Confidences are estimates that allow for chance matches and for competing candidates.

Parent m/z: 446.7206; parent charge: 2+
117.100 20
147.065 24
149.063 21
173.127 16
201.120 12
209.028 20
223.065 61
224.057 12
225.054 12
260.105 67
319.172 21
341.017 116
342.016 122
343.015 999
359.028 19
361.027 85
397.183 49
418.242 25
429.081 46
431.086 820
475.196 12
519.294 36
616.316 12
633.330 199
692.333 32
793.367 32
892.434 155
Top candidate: VC[Carbamidomethyl]NTVGSR
P(correct): 90%
Alternatives: none in contention
Modified residues: carbamidomethylation on C2; Calculated mass: 891.4233 Da; Cleavages seen: 5 of 7; Measured neutral mass: 891.427 Da
Fragment annotation: b2 (260.105) | y3 (319.172) | y7²⁺ (397.183) | y4 (418.242) | b4 (475.196) | y5 (519.294) | y6-NH3 (616.316) | y6 (633.330) | y7 (793.367) | precursor (892.434)

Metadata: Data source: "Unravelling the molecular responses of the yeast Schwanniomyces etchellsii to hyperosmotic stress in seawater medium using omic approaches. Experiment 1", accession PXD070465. Conditions of this sample: organism: Schwanniomyces etchellsii; strain: CECT 11406; material: yeast cells. Proteolytic enzyme: trypsin. The measurements were made on TripleTOF 6600+.